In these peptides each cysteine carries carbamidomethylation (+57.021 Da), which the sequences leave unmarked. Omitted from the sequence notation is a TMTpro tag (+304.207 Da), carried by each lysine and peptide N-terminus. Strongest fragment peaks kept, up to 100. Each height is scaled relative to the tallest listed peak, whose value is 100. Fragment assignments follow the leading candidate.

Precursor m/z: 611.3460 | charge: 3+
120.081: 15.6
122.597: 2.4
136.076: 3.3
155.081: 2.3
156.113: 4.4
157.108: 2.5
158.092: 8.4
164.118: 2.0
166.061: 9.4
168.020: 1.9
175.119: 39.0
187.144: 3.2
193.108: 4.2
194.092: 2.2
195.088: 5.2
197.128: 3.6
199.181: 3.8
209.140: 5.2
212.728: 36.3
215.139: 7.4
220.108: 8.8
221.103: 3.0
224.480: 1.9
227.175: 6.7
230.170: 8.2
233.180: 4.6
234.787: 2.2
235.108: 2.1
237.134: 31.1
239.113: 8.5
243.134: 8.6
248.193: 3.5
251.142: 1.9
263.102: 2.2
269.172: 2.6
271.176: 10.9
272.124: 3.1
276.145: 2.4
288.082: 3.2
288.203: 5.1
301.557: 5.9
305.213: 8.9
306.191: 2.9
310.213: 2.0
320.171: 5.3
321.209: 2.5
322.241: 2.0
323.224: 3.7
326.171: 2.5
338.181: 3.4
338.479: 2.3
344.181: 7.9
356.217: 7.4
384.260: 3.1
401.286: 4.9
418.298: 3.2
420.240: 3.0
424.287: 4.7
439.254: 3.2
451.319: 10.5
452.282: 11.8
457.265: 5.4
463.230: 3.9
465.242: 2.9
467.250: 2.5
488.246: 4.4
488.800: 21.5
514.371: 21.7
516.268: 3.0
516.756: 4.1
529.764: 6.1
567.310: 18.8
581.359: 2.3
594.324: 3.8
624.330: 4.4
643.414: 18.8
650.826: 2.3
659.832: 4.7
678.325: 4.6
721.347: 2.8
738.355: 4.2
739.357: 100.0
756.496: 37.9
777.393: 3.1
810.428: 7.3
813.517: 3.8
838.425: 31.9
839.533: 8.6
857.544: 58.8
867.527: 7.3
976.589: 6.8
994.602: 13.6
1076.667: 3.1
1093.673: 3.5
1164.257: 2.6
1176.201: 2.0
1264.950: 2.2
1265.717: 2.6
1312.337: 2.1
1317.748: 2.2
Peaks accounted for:
120.081: immonium F
157.108: y1-H2O
158.092: y1-NH3
175.119: y1
187.144: internal-TL-CO
197.128: internal-TL-H2O
199.181: internal-LL-CO
209.140: internal-VH-CO
215.139: internal-TL
221.103: internal-HT-H2O
227.175: internal-LL
237.134: internal-VH
239.113: internal-HT
243.134: internal-LE
271.176: y2-NH3
272.124: internal-GDV
288.082: internal-DGD
288.203: y2
305.213: cleaved tag
320.171: internal-VHT-H2O
326.171: internal-TLE-H2O
338.181: internal-VHT
344.181: internal-TLE
356.217: internal-LEL
384.260: y3-NH3
401.286: y3
424.287: a1
452.282: b1
457.265: internal-TLEL
488.246: b6++
488.800: y8-H2O++
514.371: y4
529.764: b7-H2O++
567.310: b2
624.330: b3
643.414: y5
650.826: b9-H2O++
659.832: b9++
721.347: b4-H2O
739.357: b4
756.496: y6
810.428: a5
838.425: b5
839.533: y7-H2O
857.544: y7
976.589: y8-H2O
994.602: y8
1093.673: y9
1265.717: y11
Match: FDGDVHTLELLLR
Assignment confidence: high, 99%
Chemical formula: C77[13C]7H135N19[15N]2O24
Theoretical neutral mass: 1831.0164 Da
Precursor mass error: -0.1 ppm
Share of listed intensity explained: 74%
Backbone bonds with an ion: 12 of 12
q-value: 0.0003
Measured neutral mass: 1831.016 Da

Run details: The material is from Rattus norvegicus. Proteins were subjected to digestion with trypsin. Precursors were fragmented using HCD; instrument: Orbitrap Fusion.